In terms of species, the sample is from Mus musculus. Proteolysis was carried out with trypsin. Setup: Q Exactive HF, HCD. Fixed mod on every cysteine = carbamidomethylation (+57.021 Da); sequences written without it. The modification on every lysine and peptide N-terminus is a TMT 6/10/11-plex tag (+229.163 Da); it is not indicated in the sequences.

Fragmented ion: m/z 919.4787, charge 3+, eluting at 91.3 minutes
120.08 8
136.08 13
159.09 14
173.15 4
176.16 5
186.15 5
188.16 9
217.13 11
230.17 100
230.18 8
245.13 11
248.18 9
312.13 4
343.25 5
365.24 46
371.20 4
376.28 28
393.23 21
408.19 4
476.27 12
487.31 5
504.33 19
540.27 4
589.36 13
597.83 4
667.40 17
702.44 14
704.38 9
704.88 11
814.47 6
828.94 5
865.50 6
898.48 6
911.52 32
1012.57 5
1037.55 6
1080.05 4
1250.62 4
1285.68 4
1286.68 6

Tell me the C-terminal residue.
K (lysine).

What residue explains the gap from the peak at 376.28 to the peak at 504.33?
The gap comes to 128.05. The residue that fits is glutamine (Q), residue mass 128.06.

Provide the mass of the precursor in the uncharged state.
2755.414 Da, obtained as 3 × (m/z − 1.00728).

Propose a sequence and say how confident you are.
#1 YM[+15.9949]LLYGDRVDSWTPFYQK	99%

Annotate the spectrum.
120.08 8 imm. F
136.08 13 imm. Y
159.09 14 imm. W
173.15 4 ?
176.16 5 ?
186.15 5 ?
188.16 9 ?
217.13 11 int. PF-28
230.17 100 whole tag
230.18 8 ?
245.13 11 int. PF
248.18 9 ?
312.13 4 ?
343.25 5 ?
365.24 46 a1
371.20 4 int. DRV
376.28 28 y1
393.23 21 b1
408.19 4 int. PFY
476.27 12 b2-64
487.31 5 y2-17
504.33 19 y2
540.27 4 b2
589.36 13 b3-64
597.83 4 ?
667.40 17 y3
702.44 14 b4-64
704.38 9 ?
704.88 11 ?
814.47 6 y4
828.94 5 ?
865.50 6 b5-64
898.48 6 ?
911.52 32 y5
1012.57 5 y6
1037.55 6 b7-64
1080.05 4 ?
1250.62 4 ?
1285.68 4 y8
1286.68 6 y8 13C

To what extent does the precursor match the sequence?
Against the calculated m/z of 919.4768, the error is +2.1 ppm.

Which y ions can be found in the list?
y1, y2, y3, y4, y5, y6 and y8.

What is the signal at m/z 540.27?
That peak, m/z 540.27, is b2: the first 2 residues (YM), charge 1+.